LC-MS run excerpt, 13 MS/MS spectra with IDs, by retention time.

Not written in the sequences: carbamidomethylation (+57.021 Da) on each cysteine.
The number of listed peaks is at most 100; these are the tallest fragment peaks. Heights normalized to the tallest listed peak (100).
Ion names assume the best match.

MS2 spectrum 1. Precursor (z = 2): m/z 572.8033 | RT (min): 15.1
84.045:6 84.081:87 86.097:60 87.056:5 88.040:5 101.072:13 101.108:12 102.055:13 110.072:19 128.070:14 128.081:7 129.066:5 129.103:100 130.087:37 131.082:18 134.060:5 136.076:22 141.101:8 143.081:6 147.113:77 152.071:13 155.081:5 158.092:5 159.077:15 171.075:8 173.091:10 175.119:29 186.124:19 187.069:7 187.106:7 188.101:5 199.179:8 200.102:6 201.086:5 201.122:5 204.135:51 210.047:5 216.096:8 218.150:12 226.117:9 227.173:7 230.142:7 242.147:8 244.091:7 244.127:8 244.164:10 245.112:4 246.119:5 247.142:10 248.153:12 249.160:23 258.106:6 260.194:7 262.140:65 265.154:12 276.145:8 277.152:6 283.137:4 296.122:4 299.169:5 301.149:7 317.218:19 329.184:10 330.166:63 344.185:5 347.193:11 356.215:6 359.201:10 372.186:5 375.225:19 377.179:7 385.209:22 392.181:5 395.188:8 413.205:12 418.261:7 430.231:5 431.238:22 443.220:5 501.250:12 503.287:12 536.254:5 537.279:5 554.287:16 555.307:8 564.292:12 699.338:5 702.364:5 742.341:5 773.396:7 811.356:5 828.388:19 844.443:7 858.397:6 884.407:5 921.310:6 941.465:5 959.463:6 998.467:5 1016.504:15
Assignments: 147.11 y1 +K | 204.14 y2 +G | 317.22 y3 +L | 503.29 y5 +GE | 844.44 y9 | 959.46 y10 +D | 1016.50 y11 +G | 186.12 b2 +KG | 301.15 b3 +D | 372.19 b4 +A | 443.22 b5 +A | 699.34 b8 +QAG | 828.39 b9 +E | 941.47 b10 +L | 129.10 y1-H2O | 130.09 y1-NH3 | 187.11 y2-NH3 | 283.14 b3-H2O | 811.36 b9-NH3 | 101.11 a1 | 564.29 precursor-NH3++ | 244.09 internal GDA | 258.11 internal DAA | 84.05 immonium E-H2O | 84.08 immonium K-NH3 | 86.10 immonium L/I | 88.04 immonium D | 101.07 immonium Q | 102.06 immonium E
Candidates, best first:
  KGDAAQAGELGK 0.99
Precursor mass error: +3.2 ppm | Source protein: Polypeptide N-acetylgalactosaminyltransferase 5 (gly-5, Q95ZJ1) | Protein positions: 106-117

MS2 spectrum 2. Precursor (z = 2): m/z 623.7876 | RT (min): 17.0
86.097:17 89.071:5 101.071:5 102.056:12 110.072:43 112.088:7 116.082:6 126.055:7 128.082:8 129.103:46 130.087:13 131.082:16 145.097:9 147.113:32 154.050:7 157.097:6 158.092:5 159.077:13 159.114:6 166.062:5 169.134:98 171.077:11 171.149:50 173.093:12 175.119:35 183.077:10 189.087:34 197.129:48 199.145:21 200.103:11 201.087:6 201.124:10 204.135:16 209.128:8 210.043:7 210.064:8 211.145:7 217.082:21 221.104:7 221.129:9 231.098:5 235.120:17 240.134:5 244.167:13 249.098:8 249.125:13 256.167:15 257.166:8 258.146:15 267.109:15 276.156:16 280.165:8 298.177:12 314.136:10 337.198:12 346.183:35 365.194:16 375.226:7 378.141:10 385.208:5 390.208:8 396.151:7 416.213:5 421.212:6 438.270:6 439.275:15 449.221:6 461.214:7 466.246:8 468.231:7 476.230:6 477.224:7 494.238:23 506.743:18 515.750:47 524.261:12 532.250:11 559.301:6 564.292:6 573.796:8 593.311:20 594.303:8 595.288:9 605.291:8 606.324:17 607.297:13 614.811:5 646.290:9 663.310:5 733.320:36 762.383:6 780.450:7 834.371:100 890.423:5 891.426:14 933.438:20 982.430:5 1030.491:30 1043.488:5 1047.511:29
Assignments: 175.12 y1 +R | 346.18 y3 +GN | 461.21 y4 +D | 532.25 y5 +A | 646.29 y6 +N | 733.32 y7 +S | 834.37 y8 +T | 933.44 y9 +V | 1030.49 y10 +P | 515.75 y10++ | 217.08 b2 +SE | 314.14 b3 +P | 158.09 y1-NH3 | 506.74 y10-H2O++ | 189.09 a2 | 280.17 internal PVT-H2O | 298.18 internal PVT | 385.21 internal PVTS | 102.06 immonium E | 112.09 immonium R-NH3
Candidates, best first:
  SEPVTSNADGNR 0.99
Precursor mass error: +1.7 ppm | Source protein: C2H2-type domain-containing protein (CELE_Y6B3B.9, Q9U1T1) | Protein positions: 420-431

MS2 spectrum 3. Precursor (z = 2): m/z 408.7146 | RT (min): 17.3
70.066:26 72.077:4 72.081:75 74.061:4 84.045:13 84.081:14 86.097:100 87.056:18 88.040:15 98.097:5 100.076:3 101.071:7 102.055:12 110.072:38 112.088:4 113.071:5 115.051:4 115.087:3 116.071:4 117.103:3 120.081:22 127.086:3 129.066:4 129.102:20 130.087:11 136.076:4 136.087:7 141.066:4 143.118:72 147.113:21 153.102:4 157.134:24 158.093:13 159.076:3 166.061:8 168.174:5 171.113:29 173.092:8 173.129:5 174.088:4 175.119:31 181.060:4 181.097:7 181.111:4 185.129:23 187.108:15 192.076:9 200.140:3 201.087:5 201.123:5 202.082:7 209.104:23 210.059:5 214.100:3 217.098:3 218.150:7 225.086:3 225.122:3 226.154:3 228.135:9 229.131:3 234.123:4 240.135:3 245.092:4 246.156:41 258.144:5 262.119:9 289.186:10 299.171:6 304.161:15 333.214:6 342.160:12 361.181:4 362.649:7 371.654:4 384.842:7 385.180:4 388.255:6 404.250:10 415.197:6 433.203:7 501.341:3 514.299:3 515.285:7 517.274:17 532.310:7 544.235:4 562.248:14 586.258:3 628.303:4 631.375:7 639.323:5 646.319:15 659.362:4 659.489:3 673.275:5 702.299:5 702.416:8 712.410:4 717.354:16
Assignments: 175.12 y1 +R | 246.16 y2 +A | 361.18 y3 +D | 517.27 y5 +GV | 646.32 y6 +E | 717.35 y7 +A | 171.11 b2 +VA | 158.09 y1-NH3 | 229.13 y2-NH3 | 628.30 y6-H2O | 153.10 b2-H2O | 143.12 a2 | 72.08 immonium V | 84.05 immonium E-H2O | 88.04 immonium D | 102.06 immonium E | 112.09 immonium R-NH3
Candidates, best first:
  VAEGVDAR 0.99
Precursor mass error: +1.1 ppm | Source protein: Acyl-coenzyme A thioesterase 8 (CELE_Y87G2A.2, Q9U1Q5) | Protein positions: 140-147
Probably co-isolated: NSNIVAAK (2+), giving 147.11 y1 | 202.08 b2 | 218.15 y2 | 289.19 y3 | 388.26 y4 | 501.34 y5 | 702.42 y7

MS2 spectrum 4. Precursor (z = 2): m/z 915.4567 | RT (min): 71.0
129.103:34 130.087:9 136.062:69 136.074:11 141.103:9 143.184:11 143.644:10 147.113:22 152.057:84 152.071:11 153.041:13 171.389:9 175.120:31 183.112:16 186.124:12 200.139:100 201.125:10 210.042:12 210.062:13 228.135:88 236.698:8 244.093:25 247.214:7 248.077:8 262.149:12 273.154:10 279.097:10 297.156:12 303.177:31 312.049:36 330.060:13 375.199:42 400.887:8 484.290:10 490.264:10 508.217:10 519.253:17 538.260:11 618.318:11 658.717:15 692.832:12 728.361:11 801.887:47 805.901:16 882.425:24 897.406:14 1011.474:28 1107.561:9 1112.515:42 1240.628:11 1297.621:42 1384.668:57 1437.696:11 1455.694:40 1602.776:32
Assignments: 175.12 y1 +R | 303.18 y2 +Q | 519.25 y4 +SE | 618.32 y5 +V | 882.43 y7 +YT | 1011.47 y8 +E | 1112.52 y9 +T | 1240.63 y10 +K | 1297.62 y11 +G | 1384.67 y12 +S | 692.83 y12++ | 1455.69 y13 +A | 728.36 y13++ | 1602.78 y14 +F | 801.89 y14++ | 228.14 b2 +NI | 375.20 b3 +F | 1437.70 y13-H2O | 200.14 a2 | 183.11 internal TV-H2O | 186.12 internal GK | 201.13 internal TV | 273.15 internal SGK | 136.07 immonium Y
Candidates, best first:
  NIFASGKTEYTVSEQR 0.99
Precursor mass error: +1.8 ppm | Source protein: Large ribosomal subunit protein eL6 (rpl-6, P47991) | Protein positions: 157-172

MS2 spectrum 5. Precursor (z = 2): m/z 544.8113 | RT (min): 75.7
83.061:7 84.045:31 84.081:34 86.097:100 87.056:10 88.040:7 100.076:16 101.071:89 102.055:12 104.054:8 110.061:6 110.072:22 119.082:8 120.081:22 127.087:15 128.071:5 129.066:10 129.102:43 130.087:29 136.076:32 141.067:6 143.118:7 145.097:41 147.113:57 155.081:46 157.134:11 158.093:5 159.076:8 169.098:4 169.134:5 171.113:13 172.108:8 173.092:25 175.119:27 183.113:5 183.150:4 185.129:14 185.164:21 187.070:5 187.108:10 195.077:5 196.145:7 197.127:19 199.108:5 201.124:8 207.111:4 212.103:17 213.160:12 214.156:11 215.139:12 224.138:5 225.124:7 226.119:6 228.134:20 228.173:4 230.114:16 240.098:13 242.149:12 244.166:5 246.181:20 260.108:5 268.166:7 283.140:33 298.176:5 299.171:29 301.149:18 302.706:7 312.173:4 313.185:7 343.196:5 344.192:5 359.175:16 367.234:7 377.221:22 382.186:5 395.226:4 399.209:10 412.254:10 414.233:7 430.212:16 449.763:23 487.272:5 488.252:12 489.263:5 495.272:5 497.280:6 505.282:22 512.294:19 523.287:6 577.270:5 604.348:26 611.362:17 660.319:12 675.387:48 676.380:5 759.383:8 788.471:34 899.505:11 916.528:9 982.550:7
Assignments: 147.11 y1 +K | 246.18 y2 +V | 377.22 y3 +M | 505.28 y4 +Q | 604.35 y5 +V | 675.39 y6 +A | 788.47 y7 +L | 916.53 y8 +Q | 173.09 b2 +AT | 301.15 b3 +Q | 414.23 b4 +L | 129.10 y1-H2O | 130.09 y1-NH3 | 228.17 y2-H2O | 487.27 y4-H2O | 488.25 y4-NH3 | 899.51 y8-NH3 | 155.08 b2-H2O | 283.14 b3-H2O | 145.10 a2 | 299.17 internal AVQ | 313.19 internal QLA | 343.20 internal TQL | 359.18 internal VQM | 412.25 internal QLAV | 430.21 internal AVQM | 84.05 immonium Q-NH3 | 84.08 immonium K-NH3 | 86.10 immonium L/I | 101.07 immonium Q | 104.05 immonium M
Candidates, best first:
  ATQLAVQMVK 0.99
Precursor mass error: +1.9 ppm | Source protein: ATP-dependent zinc metalloprotease YME1 homolog (ymel-1, P54813) | Protein positions: 591-600

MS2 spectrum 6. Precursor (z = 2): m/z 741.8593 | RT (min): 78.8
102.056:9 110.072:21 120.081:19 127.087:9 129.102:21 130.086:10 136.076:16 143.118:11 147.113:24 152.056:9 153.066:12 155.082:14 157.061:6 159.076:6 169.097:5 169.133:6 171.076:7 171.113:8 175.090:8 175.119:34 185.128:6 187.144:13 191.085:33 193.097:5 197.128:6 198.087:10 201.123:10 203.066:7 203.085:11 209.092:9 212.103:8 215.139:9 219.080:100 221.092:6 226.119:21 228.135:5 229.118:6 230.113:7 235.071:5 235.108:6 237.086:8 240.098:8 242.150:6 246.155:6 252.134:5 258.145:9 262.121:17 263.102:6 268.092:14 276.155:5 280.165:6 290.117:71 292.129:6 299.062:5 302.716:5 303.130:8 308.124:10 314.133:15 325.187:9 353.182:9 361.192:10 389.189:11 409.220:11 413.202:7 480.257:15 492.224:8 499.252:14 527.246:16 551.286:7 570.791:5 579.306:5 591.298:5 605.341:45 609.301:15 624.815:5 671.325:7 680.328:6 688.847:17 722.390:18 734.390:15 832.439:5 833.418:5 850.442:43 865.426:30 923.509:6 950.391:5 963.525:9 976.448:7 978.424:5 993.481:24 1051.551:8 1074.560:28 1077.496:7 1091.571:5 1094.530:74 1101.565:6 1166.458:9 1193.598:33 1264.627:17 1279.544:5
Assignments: 175.12 y1 +R | 246.16 y2 +A | 409.22 y3 +Y | 605.34 y5 +PV | 734.39 y6 +E | 865.43 y7 +M | 993.48 y8 +Q | 1094.53 y9 +T | 1193.60 y10 +V | 1264.63 y11 +A | 219.08 b2 +M(+15.99)A | 290.12 b3 +A | 389.19 b4 +V | 976.45 y8-NH3 | 1077.50 y9-NH3 | 155.08 b2-CH4SO | 226.12 b3-CH4SO | 325.19 b4-CH4SO | 191.09 a2 | 262.12 a3 | 361.19 a4 | 143.12 internal AV-CO | 169.13 internal PV-CO | 171.11 internal AV | 197.13 internal PV | 201.12 internal VT | 212.10 internal TQ-H2O | 230.11 internal TQ | 235.11 internal YA | 242.15 internal AAV | 102.06 immonium E | 136.08 immonium Y
Candidates, best first:
  M(+15.99)AAVTQMEPVYAR 0.99
Precursor mass error: +2.3 ppm | Source protein: Aminopeptidase (anp-1, Q22317) | Protein positions: 219-231

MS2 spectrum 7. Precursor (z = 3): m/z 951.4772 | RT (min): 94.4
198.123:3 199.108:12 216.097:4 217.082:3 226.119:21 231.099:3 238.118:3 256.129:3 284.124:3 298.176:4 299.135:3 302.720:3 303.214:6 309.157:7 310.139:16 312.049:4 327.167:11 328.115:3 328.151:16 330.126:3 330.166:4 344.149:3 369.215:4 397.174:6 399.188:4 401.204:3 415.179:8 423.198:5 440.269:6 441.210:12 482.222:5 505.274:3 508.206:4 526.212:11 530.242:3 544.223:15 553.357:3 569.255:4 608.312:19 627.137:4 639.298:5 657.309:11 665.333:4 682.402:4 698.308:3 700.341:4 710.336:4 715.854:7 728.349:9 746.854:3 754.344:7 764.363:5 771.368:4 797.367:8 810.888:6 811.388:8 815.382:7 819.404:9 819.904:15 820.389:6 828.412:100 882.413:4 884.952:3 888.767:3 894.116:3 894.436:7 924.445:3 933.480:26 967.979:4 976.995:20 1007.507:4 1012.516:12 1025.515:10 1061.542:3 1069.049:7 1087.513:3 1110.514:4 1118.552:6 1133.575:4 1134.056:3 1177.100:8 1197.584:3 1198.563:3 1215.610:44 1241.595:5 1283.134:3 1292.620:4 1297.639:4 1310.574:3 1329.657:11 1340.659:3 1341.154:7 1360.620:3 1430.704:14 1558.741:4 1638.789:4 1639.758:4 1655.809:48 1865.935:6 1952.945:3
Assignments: 303.21 y2 +RK | 440.27 y3 +H | 553.36 y4 +L | 682.40 y5 +E | 1061.54 y8 +SYE | 1118.55 y9 +G | 1215.61 y10 +P | 608.31 y10++ | 1329.66 y11 +N | 665.33 y11++ | 1430.70 y12 +T | 715.85 y12++ | 1558.74 y13 +Q | 1655.81 y14 +P | 828.41 y14++ | 884.95 y15++ +I | 1865.94 y16 +P | 933.48 y16++ | 1952.95 y17 +S | 977.00 y17++ | 1012.52 y18++ +A | 1069.05 y19++ +L | 1133.58 y20++ +E | 1177.10 y21++ +S | 1241.60 y22++ +E | 1340.66 y24++ +PT | 894.12 y24+++ | 1197.58 b12 | 1198.56 y10-NH3 | 771.37 y13-NH3++ | 1638.79 y14-NH3 | 819.40 y14-H2O++ | 819.90 y14-NH3++ | 967.98 y17-H2O++ | 1283.13 y23-H2O++ | 482.22 b5-H2O | 569.26 b6-H2O | 698.31 b7-H2O | 811.39 b8-H2O | 882.41 b9-H2O | 198.12 internal PQ-CO | 199.11 internal TP | 216.10 internal TN | 217.08 internal ES | 226.12 internal PQ | 231.10 internal TE | 238.12 internal ASP-H2O | 256.13 internal ASP | 298.18 internal SPI | 309.16 internal PQT-H2O | 310.14 internal PTE-H2O | 327.17 internal PQT | 328.15 internal PTE | 330.17 internal SEL | 369.22 internal LASP | 401.20 internal SELA | 415.18 internal PTES | 441.21 internal PQTN | 544.22 internal PTESE | 657.31 internal PTESEL | 1341.15 y24++ isotope
Candidates, best first:
  ATPTESELASPIPQTNPGSYEELHRK 0.99
Precursor mass error: +3.8 ppm | Source protein: Mitochondrial import receptor subunit TOM40 homolog (tomm-40, Q18090) | Protein positions: 2-27

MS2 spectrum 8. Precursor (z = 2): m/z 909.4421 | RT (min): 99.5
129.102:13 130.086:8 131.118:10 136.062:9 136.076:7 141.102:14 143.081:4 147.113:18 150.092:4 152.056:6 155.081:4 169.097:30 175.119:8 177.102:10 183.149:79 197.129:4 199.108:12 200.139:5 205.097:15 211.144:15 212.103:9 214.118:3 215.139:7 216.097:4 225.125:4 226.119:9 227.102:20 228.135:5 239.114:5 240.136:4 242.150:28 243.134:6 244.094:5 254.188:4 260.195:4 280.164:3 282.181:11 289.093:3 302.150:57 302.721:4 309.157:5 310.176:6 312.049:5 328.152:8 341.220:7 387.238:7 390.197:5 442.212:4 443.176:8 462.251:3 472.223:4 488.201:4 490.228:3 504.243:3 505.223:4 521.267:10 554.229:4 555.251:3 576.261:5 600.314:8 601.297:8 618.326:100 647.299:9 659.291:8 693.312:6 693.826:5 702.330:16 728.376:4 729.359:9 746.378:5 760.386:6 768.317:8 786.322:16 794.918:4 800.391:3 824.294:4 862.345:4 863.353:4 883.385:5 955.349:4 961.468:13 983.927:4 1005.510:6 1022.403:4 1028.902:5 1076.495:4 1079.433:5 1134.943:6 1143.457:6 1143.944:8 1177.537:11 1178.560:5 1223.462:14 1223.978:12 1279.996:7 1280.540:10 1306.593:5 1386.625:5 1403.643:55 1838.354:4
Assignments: 147.11 y1 +K | 310.18 y2 +Y | 521.27 y4 +PN | 618.33 y5 +P | 746.38 y6 +Q | 961.47 y8 +SQ | 1076.50 y9 +D | 1177.54 y10 +T | 1306.59 y11 +E | 1403.64 y12 +P | 702.33 y12++ | 205.10 b2 +GF | 302.15 b3 +P | 129.10 y1-H2O | 130.09 y1-NH3 | 504.24 y4-NH3 | 601.30 y5-NH3 | 729.36 y6-NH3 | 1386.63 y12-NH3 | 693.31 y12-H2O++ | 693.83 y12-NH3++ | 177.10 a2 | 309.16 internal PPN | 328.15 internal PET | 443.18 internal PETD | 136.08 immonium Y
Candidates, best first:
  GFPIPETDSQQPPNYK 0.99
Precursor mass error: +3.6 ppm | Source protein: Zinc finger protein mex-5 (mex-5, Q9XUB2) | Protein positions: 257-272

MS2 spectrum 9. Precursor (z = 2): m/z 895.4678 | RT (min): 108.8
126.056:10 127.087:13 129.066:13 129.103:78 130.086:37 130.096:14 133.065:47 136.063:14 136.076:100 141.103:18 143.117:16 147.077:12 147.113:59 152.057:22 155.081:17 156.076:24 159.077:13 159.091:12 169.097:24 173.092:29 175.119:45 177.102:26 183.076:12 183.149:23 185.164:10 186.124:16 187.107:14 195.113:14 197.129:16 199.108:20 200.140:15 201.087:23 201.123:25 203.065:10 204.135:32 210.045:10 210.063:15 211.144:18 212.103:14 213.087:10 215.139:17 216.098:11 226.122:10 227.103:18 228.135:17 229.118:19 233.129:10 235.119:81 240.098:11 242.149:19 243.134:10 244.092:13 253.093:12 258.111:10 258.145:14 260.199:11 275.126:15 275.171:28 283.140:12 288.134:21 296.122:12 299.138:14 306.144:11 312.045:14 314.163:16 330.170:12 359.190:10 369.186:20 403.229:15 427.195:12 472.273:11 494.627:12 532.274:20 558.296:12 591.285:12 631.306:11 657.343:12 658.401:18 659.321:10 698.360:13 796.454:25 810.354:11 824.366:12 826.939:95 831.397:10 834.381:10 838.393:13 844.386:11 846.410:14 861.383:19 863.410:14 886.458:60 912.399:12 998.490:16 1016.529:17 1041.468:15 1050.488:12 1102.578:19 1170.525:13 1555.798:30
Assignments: 147.11 y1 +K | 204.14 y2 +G | 275.17 y3 +A | 403.23 y4 +Q | 532.27 y5 +E | 1102.58 y11 | 1555.80 y15 | 826.94 y16++ +P | 235.12 b2 +HP | 1016.53 b10 | 129.10 y1-H2O | 130.09 y1-NH3 | 186.12 y2-H2O | 187.11 y2-NH3 | 258.15 y3-NH3 | 314.16 b3-H2O | 886.46 precursor-H2O++ | 159.09 immonium W
Candidates, best first:
  HPPAWVASAVLEEQAGK 0.99
Precursor mass error: +2.9 ppm | Source protein: Pre-mRNA-processing factor 6 (prp-6, Q9GRZ2) | Protein positions: 334-350

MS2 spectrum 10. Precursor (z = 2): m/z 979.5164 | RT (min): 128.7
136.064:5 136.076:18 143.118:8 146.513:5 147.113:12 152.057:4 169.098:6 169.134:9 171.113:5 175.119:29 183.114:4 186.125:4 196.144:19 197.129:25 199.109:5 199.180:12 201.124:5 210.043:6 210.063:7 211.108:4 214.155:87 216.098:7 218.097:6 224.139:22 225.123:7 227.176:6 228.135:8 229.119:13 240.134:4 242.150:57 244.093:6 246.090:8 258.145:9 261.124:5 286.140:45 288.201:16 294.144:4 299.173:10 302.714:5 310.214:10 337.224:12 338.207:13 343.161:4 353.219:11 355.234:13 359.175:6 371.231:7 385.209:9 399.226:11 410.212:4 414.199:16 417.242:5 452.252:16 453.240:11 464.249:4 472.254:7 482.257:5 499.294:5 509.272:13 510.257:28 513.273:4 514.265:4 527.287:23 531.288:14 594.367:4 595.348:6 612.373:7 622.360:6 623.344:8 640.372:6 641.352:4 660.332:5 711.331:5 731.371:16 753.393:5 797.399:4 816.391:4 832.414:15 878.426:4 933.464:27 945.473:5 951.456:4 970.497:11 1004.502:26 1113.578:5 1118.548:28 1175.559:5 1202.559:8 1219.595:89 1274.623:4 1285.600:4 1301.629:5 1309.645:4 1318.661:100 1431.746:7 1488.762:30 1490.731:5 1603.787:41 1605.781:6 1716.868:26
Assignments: 175.12 y1 +R | 288.20 y2 +I | 417.24 y3 +E | 531.29 y4 +N | 660.33 y5 +E | 731.37 y6 +A | 832.41 y7 +T | 933.46 y8 +T | 1004.50 y9 +A | 1118.55 y10 +N | 1219.60 y11 +T | 1318.66 y12 +V | 1431.75 y13 +I | 1488.76 y14 +G | 1603.79 y15 +D | 1716.87 y16 +I | 242.15 b2 +QI | 355.23 b3 +I | 527.29 b5 +DG | 640.37 b6 +I | 513.27 y4-H2O | 514.27 y4-NH3 | 1202.56 y11-NH3 | 1301.63 y12-NH3 | 224.14 b2-H2O | 225.12 b2-NH3 | 337.22 b3-H2O | 338.21 b3-NH3 | 452.25 b4-H2O | 453.24 b4-NH3 | 509.27 b5-H2O | 510.26 b5-NH3 | 622.36 b6-H2O | 623.34 b6-NH3 | 214.16 a2 | 612.37 a6 | 970.50 precursor-H2O++ | 143.12 internal GI-CO | 171.11 internal GI | 183.11 internal VT-H2O | 199.18 internal II-CO | 201.12 internal VT | 216.10 internal TN | 227.18 internal II | 229.12 internal ID | 244.09 internal EN | 286.14 internal IDG | 371.23 internal GIVT | 385.21 internal DGIV | 399.23 internal IIDG
Candidates, best first:
  QIIDGIVTNATTAENEIR 0.99
Precursor mass error: +3.4 ppm | Source protein: Protein lin-41 (lin-41, Q9U489) | Protein positions: 546-563

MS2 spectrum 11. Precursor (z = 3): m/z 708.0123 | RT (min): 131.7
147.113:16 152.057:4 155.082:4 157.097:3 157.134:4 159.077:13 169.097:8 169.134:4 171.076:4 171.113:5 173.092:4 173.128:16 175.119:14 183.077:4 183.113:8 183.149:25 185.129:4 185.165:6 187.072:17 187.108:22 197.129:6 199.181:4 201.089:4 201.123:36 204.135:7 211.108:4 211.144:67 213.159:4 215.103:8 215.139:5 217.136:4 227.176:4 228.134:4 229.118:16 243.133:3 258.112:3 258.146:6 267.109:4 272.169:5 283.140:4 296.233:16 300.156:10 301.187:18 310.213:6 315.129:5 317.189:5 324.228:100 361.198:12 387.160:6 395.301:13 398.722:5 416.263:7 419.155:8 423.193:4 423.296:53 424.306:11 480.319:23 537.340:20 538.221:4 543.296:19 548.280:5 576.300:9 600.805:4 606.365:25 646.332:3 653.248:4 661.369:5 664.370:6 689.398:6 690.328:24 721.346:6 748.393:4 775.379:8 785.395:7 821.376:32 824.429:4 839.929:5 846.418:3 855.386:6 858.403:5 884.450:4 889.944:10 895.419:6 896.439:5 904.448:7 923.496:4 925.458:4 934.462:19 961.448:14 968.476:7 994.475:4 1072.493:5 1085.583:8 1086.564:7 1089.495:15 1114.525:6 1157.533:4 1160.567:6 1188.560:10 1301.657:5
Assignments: 175.12 y1 +R | 416.26 y4 +GLA | 576.30 y5 +C | 690.33 y6 +N | 821.38 y7 +M | 934.46 y8 +L | 839.93 y14++ | 904.45 y15++ +E | 968.48 y16++ +Q | 187.07 b2 +DA | 315.13 b3 +Q | 846.42 b7 | 961.45 b8 +D | 1089.50 b9 +Q | 1188.56 b10 +V | 1301.66 b11 +L | 159.08 a2 | 1160.57 a10
Candidates, best first:
  DAQEVRFDQVLMNCGLAR 0.99
Precursor mass error: +2.6 ppm | Source protein: KH domain-containing protein akap-1 (akap-1, Q09285) | Protein positions: 812-829

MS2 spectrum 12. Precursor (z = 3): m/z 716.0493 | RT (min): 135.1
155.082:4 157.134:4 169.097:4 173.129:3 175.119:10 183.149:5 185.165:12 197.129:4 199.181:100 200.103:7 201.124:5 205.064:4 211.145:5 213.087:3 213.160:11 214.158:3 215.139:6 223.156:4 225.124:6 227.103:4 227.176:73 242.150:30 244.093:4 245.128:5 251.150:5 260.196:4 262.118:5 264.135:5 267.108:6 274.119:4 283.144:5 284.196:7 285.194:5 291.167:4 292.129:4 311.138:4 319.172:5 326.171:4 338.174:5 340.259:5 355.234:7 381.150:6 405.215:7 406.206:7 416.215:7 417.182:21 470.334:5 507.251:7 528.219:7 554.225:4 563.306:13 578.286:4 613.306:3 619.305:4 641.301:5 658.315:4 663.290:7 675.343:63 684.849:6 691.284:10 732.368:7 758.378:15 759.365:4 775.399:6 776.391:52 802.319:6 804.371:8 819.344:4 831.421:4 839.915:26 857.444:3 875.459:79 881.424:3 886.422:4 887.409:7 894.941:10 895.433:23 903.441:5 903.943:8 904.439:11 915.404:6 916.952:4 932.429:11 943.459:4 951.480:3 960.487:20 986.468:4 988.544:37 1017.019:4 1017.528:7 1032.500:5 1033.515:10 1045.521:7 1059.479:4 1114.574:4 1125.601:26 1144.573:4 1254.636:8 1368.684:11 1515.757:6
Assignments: 175.12 y1 +R | 319.17 y3 +GS | 406.21 y4 +S | 507.25 y5 +T | 578.29 y6 +A | 675.34 y7 +P | 338.17 y7++ | 776.39 y8 +T | 875.46 y9 +V | 988.54 y10 +I | 1125.60 y11 +H | 563.31 y11++ | 1254.64 y12 +E | 1368.68 y13 +N | 684.85 y13++ | 1515.76 y14 +F | 758.38 y14++ | 839.92 y15++ +Y | 903.94 y16++ +Q | 960.49 y17++ +L | 1017.02 y18++ +L | 227.18 b2 +IL | 340.26 b3 +L | 245.13 y2-NH3 | 658.32 y7-NH3 | 759.37 y8-NH3 | 857.44 y9-H2O | 619.31 y12-NH3++ | 894.94 y16-H2O++ | 895.43 y16-NH3++ | 951.48 y17-H2O++ | 199.18 a2 | 169.10 internal PA | 173.13 internal VT-CO | 185.17 internal IV-CO | 201.12 internal VT | 213.16 internal IV | 223.16 internal HI-CO | 242.15 internal LQ | 244.09 internal NE | 251.15 internal HI | 262.12 internal FN | 264.14 internal QY-CO | 267.11 internal EH | 283.14 internal YF-CO | 292.13 internal QY | 311.14 internal YF | 355.23 internal LLQ | 381.15 internal NEH | 405.22 internal LQY | 528.22 internal FNEH | 554.23 internal YFNE | 904.44 y16++ isotope | 1017.53 y18++ isotope
Candidates, best first:
  ILLQYFNEHIVTPATSGSR 0.99
Precursor mass error: +2.0 ppm | Source protein: ATPase family AAA domain-containing protein 3 (atad-3, Q20748) | Protein positions: 481-499

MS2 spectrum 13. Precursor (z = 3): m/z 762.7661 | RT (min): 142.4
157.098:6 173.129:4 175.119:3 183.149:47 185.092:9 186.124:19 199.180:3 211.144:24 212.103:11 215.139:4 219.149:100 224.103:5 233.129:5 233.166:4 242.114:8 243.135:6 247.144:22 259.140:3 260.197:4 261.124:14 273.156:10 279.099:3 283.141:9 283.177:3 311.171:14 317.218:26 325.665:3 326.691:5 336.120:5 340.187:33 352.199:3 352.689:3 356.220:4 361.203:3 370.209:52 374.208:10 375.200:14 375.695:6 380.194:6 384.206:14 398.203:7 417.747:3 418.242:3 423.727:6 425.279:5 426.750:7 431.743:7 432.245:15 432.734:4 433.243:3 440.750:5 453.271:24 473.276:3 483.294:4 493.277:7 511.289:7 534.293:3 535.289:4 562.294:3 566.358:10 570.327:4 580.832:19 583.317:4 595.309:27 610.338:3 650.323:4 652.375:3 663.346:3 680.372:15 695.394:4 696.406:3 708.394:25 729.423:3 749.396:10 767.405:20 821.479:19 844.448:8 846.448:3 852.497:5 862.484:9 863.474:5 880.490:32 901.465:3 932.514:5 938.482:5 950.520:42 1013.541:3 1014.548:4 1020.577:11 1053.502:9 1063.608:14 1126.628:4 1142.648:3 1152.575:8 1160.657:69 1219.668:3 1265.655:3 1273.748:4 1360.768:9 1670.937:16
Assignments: 260.20 y2 +LK | 317.22 y3 +G | 432.25 y4 +D | 595.31 y5 +Y | 708.39 y6 +I | 821.48 y7 +I | 950.52 y8 +E | 1063.61 y9 +I | 1160.66 y10 +P | 580.83 y10++ | 1273.75 y11 +I | 1360.77 y12 +S | 1670.94 y15 +PNV | 1020.58 y19++ | 247.14 b2 +FV | 1013.54 b10 | 1126.63 b11 +I | 932.51 y8-H2O | 1142.65 y10-H2O | 695.39 b7-H2O | 219.15 a2 | 224.10 internal PSG-H2O | 242.11 internal PSG | 273.16 internal SGK | 283.18 internal GKP | 311.17 internal PNV | 336.12 internal YDG | 340.19 internal PIE | 356.22 internal IEI | 370.21 internal PSGK | 398.20 internal PNVS | 453.27 internal IPIE | 511.29 internal PNVSI | 566.36 internal PIEII | 729.42 internal PIEIIY | 1014.55 b10 isotope
Candidates, best first:
  FVPSGKPNVSIPIEIIYDGLK 0.99
Precursor mass error: +4.1 ppm | Source protein: Calponin-homology (CH) domain-containing protein (fln-1, U4PBJ9) | Protein positions: 1087-1107

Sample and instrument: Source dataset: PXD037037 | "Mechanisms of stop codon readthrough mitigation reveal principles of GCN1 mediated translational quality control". The study's record names Caenorhabditis elegans and Homo sapiens. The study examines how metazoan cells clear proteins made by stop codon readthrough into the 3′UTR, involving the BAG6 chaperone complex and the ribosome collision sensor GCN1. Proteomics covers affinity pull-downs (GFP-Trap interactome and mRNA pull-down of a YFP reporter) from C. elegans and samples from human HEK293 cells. The proteins had been digested by trypsin. Note that the data were acquired on Q Exactive HF with HCD fragmentation.